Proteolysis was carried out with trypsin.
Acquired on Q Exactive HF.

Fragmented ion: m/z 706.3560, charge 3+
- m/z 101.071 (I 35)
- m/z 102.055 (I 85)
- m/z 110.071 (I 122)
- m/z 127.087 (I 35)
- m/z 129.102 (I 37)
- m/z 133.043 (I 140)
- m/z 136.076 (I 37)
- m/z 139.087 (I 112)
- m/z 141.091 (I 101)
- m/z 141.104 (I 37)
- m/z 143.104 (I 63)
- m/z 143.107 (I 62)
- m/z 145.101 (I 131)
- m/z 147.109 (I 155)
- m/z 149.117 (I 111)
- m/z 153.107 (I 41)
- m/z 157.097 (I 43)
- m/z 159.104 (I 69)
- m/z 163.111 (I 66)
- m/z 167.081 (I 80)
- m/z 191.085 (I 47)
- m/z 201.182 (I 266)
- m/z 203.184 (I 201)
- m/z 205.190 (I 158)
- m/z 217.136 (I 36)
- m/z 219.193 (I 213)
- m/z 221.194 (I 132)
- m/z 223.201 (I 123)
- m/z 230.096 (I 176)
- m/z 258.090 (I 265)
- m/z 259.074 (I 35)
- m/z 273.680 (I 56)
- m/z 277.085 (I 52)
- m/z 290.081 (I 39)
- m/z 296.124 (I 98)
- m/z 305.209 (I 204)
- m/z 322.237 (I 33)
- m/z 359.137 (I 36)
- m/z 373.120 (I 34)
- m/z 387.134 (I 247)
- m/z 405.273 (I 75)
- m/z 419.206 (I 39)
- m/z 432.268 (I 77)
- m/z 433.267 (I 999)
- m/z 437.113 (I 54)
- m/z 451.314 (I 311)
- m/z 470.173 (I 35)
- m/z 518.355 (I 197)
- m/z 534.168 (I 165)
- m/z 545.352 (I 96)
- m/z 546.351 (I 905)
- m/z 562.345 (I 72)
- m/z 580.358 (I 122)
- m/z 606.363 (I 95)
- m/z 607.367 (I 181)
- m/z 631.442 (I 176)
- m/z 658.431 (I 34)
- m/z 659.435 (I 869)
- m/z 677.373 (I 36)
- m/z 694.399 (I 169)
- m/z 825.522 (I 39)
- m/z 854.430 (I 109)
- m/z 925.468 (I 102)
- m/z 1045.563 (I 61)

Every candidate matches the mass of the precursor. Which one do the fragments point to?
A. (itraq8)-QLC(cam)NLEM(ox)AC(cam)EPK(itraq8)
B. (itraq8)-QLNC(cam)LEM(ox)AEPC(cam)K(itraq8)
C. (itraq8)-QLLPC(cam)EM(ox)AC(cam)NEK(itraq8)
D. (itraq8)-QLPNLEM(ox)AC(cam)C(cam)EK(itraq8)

Option C. Matched b and y ions: 3 for A, 3 for B, 9 for C and 4 for D.

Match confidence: 99%
Fragment ions: 101.071 = immonium Q, 102.055 = immonium E, 133.043 = immonium C(cam), 230.096 = int(PC(cam)-CO), 258.090 = int(PC(cam)), 259.074 = int(EM(ox)-H2O), 277.085 = int(EM(ox)), 290.081 = int(C(cam)E), 305.209 = intact tag, 405.273 = a1, 419.206 = y4-NH3++, 433.267 = b1, 437.113 = int(C(cam)EM(ox)), 451.314 = y1, 518.355 = a2, 534.168 = int(PC(cam)EM(ox)), 546.351 = b2, 562.345 = y2-H2O, 580.358 = y2, 631.442 = a3, 659.435 = b3, 677.373 = y3-NH3, 694.399 = y3, 854.430 = y4, 925.468 = y5, 1045.563 = b6